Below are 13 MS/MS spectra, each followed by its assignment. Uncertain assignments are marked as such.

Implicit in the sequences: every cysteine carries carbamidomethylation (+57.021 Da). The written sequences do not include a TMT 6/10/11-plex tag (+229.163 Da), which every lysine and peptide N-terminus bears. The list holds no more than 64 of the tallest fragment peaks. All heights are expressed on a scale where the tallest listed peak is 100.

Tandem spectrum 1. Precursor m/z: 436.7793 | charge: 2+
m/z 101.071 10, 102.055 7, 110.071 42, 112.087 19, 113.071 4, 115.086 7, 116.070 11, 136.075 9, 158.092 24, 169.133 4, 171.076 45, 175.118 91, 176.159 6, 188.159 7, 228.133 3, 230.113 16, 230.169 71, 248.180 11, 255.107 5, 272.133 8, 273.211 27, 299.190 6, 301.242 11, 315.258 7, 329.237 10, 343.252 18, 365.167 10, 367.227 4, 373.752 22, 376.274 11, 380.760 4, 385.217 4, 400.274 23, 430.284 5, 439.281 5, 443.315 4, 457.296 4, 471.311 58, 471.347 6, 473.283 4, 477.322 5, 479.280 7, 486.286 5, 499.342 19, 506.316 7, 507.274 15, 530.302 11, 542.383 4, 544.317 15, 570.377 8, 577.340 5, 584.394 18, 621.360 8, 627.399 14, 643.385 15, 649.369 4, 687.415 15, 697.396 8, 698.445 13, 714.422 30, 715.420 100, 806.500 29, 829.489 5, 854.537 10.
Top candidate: LGGLGAR
Probability correct: 80%
Not ruled out: another sequence or form 20%
Assignments: 112.09 imm R-NH3; 158.09 y1-NH3; 175.12 y1; 228.13 internal GGL; 230.17 tag ion; 315.26 a1; 343.25 b1; 400.27 b2; 439.28 b3-H2O; 457.30 b3; 473.28 y5; 530.30 y6; 542.38 a4; 570.38 b4; 627.40 b5

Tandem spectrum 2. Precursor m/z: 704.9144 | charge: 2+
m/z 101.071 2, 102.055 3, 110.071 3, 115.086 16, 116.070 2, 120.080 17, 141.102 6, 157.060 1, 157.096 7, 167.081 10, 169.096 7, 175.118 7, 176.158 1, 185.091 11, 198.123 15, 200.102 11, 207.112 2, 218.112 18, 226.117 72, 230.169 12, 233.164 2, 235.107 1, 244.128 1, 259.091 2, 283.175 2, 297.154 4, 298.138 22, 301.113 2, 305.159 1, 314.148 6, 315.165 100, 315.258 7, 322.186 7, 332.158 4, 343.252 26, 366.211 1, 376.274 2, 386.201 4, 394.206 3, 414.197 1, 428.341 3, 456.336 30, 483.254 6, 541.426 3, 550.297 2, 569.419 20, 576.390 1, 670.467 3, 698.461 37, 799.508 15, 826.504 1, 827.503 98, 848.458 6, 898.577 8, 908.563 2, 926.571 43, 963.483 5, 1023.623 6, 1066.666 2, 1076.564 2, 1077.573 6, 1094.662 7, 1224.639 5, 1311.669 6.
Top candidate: IIIEEVPAPQA
Probability correct: 99%
Cleavages seen: 9 of 10
Order not fixed by the main ion series: Q10-A11
Assignments: 101.07 imm Q; 102.06 imm E; 141.10 internal PA-CO; 169.10 internal PA; 198.12 internal PQ-CO; 200.10 y2-H2O; 218.11 y2; 226.12 internal PQ; 230.17 tag ion; 259.09 internal EE; 297.15 y3-H2O; 298.14 y3-NH3; 315.17 y3; 315.26 a1; 343.25 b1; 386.20 y4; 394.21 internal PAPQ; 428.34 a2; 456.34 b2; 483.25 y5; 541.43 a3; 569.42 b3; 670.47 a4; 698.46 b4; 799.51 a5; 827.50 b5; 898.58 a6; 908.56 b6-H2O; 926.57 b6; 1023.62 b7; 1066.67 a8; 1094.66 b8

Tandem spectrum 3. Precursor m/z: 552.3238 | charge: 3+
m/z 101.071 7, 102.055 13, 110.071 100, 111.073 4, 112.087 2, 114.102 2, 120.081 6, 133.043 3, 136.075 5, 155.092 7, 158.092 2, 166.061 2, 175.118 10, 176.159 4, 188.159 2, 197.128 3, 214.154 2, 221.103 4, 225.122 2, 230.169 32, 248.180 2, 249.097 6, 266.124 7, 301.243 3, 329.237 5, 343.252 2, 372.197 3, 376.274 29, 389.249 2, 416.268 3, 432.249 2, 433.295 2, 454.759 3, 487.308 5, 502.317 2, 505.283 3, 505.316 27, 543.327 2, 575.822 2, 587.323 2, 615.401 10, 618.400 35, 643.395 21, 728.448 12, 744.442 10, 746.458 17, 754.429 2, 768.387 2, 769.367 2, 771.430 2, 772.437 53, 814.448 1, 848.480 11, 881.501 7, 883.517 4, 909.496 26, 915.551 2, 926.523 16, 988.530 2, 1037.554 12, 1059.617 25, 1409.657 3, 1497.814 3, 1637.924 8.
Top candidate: VSNLEHQLEK
Probability correct: 98%
Cleavages seen: 8 of 9
Order not fixed by the main ion series: N3-L4
Assignments: 101.07 imm Q; 102.06 imm E; 110.07 imm H; 111.07 imm H isotope; 230.17 tag ion; 266.12 internal HQ; 301.24 a1; 329.24 b1; 376.27 y1; 416.27 b2; 487.31 y2-H2O; 502.32 a3; 505.32 y2; 575.82 b8^2+; 615.40 a4; 618.40 y3; 643.40 b4; 728.45 y4-H2O; 744.44 a5; 746.46 y4; 754.43 b5-H2O; 772.44 b5; 881.50 a6; 883.52 y5; 909.50 b6; 1037.55 b7

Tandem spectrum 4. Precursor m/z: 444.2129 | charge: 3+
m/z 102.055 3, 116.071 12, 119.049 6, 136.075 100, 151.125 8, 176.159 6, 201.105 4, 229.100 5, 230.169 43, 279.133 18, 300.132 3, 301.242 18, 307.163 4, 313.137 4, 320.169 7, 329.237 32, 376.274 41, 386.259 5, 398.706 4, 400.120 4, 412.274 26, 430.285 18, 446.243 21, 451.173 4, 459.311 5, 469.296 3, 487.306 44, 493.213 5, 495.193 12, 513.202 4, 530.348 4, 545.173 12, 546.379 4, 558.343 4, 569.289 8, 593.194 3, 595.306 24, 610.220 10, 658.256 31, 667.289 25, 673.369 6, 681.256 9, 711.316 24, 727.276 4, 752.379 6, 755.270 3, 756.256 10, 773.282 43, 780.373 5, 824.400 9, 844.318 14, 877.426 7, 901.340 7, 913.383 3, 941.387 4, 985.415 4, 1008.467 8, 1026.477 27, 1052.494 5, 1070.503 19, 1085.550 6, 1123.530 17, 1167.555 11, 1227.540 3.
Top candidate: none found

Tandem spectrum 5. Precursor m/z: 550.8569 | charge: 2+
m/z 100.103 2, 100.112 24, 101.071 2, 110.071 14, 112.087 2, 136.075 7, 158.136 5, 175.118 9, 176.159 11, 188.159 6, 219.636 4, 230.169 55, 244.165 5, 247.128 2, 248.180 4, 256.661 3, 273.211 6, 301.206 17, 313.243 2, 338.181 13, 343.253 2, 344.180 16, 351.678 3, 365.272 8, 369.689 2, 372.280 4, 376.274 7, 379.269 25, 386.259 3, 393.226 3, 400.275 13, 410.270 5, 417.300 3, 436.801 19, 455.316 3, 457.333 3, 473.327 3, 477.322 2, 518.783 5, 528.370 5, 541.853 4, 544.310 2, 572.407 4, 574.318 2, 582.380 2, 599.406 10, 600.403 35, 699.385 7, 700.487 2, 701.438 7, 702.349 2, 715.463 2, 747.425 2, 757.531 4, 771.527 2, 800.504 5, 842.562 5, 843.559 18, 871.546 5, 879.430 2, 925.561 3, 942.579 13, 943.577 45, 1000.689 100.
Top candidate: unidentified

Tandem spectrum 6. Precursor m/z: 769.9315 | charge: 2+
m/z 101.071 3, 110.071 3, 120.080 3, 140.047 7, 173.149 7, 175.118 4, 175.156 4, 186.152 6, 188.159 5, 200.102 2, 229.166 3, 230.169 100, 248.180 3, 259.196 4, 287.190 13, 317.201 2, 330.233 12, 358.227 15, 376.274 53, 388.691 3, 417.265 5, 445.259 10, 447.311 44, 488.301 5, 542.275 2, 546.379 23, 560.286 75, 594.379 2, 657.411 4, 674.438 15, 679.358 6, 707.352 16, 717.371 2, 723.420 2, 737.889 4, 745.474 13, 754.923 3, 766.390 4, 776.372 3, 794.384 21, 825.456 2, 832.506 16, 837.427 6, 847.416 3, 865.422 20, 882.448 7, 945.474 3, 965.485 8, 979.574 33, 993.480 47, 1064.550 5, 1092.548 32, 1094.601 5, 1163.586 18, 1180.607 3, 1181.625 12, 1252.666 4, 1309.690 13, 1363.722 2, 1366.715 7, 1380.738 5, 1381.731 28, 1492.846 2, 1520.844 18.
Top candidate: STNNAVEFAK
Probability correct: 80%
Not ruled out: another sequence or form 20%
Assignments: 120.08 imm F; 230.17 tag ion; 317.20 b1; 376.27 y1; 447.31 y2; 594.38 y3; 717.37 b5; 723.42 y4; 945.47 b7; 1064.55 a8; 1092.55 b8; 1163.59 b9

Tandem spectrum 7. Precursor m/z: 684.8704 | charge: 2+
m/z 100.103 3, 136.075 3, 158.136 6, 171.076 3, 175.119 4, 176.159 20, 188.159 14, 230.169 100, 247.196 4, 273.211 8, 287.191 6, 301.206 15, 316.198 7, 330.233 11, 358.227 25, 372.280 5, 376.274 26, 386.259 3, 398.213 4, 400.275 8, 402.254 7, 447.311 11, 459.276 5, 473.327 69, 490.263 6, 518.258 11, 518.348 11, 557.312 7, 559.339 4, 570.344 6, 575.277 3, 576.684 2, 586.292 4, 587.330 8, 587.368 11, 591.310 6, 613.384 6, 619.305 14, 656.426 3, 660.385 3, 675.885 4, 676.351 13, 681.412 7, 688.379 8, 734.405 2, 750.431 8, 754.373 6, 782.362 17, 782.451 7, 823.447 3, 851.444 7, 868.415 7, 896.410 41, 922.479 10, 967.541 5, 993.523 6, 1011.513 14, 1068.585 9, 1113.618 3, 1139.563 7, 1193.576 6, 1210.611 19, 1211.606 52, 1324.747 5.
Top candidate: QCTYNPK
Probability correct: 90%
Cleavages seen: 6 of 6
Order not fixed by the main ion series: none
Assignments: 136.08 imm Y; 230.17 tag ion; 330.23 a1; 358.23 b1; 376.27 y1; 473.33 y2; 490.26 a2; 518.26 b2; 570.34 y3-NH3; 587.37 y3; 591.31 a3; 619.31 b3; 676.35 precursor-NH3^2+; 750.43 y4; 754.37 a4; 782.36 b4; 868.42 a5; 896.41 b5; 1011.51 y6

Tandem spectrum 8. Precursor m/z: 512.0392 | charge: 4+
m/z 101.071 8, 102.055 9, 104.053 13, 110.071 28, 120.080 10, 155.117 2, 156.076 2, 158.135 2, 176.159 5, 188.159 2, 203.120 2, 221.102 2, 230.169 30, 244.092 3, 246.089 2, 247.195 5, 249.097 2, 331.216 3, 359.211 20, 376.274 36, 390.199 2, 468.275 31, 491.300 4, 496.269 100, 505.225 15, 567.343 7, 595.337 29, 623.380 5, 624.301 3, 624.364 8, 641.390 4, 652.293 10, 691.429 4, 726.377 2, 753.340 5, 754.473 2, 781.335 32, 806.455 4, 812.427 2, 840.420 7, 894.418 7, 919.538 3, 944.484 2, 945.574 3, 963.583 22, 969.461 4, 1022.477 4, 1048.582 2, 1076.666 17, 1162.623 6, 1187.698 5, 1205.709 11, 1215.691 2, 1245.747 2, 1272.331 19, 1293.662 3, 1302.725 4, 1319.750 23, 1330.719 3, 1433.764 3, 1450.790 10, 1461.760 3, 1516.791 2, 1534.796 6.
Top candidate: EHVMNEIDKDK
Probability correct: 98%
Cleavages seen: 9 of 10
Order not fixed by the main ion series: D8-K9
Assignments: 102.06 imm E; 104.05 imm M; 110.07 imm H; 230.17 tag ion; 244.09 internal NE; 246.09 internal MN; 331.22 a1; 359.21 b1; 376.27 y1; 468.28 a2; 491.30 y2; 496.27 b2; 567.34 a3; 595.34 b3; 726.38 b4; 812.43 a5; 840.42 b5; 945.57 y4-H2O; 963.58 y4; 969.46 b6; 1076.67 y5; 1187.70 y6-H2O; 1205.71 y6; 1302.73 y7-NH3; 1319.75 y7; 1433.76 y8-NH3; 1450.79 y8

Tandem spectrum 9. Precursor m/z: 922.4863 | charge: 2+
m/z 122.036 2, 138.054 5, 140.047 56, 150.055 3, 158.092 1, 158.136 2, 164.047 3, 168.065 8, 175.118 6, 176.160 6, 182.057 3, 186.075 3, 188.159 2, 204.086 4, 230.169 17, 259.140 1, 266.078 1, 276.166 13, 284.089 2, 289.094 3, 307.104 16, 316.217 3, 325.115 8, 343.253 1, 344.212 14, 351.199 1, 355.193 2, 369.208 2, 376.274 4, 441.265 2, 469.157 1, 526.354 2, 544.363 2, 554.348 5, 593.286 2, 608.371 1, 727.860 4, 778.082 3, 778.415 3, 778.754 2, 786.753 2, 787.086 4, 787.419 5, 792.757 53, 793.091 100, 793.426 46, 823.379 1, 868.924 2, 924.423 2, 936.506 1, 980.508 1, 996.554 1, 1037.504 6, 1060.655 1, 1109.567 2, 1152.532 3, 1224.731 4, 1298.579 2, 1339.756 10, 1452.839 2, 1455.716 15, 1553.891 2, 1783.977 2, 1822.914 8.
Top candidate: unassigned

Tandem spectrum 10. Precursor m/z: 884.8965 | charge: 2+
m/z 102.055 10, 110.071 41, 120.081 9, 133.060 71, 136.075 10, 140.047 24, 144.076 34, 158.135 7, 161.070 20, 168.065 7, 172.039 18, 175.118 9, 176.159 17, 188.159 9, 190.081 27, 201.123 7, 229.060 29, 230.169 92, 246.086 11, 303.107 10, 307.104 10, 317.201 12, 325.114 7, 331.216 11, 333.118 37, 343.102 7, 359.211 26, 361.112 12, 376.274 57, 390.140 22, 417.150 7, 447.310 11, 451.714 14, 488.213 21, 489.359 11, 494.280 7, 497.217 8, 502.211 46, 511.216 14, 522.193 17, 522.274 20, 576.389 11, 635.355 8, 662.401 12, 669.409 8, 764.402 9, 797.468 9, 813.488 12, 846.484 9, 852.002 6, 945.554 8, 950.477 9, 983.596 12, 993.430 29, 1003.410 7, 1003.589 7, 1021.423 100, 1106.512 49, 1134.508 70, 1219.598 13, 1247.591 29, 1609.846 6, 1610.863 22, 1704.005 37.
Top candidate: no reliable match

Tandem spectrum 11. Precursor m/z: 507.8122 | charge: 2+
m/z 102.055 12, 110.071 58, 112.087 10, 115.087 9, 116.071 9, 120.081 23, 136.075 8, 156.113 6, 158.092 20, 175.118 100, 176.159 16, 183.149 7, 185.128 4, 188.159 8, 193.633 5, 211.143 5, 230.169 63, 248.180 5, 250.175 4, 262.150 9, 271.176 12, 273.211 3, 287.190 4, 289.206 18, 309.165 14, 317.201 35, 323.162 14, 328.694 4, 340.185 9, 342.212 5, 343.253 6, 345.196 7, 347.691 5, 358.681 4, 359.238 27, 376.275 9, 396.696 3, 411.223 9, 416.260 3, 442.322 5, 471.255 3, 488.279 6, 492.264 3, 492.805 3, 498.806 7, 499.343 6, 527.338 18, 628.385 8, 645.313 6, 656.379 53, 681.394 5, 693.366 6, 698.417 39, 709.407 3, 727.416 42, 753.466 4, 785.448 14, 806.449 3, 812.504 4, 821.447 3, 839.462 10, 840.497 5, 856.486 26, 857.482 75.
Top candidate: SPIEALR
Probability correct: 75%
Not ruled out: another sequence or form 25%
Assignments: 102.06 imm E; 112.09 imm R-NH3; 158.09 y1-NH3; 175.12 y1; 183.15 internal PI-CO; 185.13 internal AL; 211.14 internal PI; 230.17 tag ion; 271.18 y2-NH3; 289.21 a1; 317.20 b1; 340.19 internal PIE; 342.21 y3-NH3; 359.24 y3; 411.22 internal PIEA; 471.26 y4-NH3; 488.28 y4; 498.81 precursor-H2O^2+; 499.34 a3; 527.34 b3; 628.39 a4; 656.38 b4; 681.39 y6-NH3; 698.42 y6; 709.41 b5-H2O; 727.42 b5; 812.50 a6; 840.50 b6

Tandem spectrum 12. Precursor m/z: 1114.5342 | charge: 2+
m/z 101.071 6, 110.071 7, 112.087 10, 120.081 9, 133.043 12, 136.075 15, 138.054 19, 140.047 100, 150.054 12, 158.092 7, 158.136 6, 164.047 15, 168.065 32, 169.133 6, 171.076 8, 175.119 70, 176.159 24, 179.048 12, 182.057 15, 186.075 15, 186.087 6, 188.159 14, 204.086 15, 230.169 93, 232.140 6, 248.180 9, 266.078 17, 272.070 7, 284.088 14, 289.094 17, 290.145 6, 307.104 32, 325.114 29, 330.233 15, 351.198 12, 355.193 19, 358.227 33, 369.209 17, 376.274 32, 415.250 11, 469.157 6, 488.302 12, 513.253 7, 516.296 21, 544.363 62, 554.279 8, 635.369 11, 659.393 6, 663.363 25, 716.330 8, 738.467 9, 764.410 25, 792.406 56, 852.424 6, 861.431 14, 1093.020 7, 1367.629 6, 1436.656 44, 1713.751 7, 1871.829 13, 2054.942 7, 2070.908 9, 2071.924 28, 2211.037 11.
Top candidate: unidentified

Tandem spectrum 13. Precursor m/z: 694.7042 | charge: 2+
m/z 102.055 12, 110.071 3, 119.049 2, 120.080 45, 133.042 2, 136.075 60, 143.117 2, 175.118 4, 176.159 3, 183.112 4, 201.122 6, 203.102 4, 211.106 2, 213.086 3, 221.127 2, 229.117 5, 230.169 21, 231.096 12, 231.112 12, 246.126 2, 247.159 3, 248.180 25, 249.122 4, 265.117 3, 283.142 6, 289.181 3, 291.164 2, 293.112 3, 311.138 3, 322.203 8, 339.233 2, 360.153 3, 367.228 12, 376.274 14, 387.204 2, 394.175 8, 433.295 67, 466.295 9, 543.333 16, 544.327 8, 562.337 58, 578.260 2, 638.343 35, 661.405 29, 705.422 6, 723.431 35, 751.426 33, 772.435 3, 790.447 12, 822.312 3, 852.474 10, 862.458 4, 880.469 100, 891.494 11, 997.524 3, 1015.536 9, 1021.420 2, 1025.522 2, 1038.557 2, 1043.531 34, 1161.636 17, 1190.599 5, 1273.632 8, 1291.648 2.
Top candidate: not identified

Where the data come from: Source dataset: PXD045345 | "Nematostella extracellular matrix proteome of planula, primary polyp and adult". The origin of the sample is Nematostella vectensis. enzyme=trypsin. These spectra were measured on Q Exactive.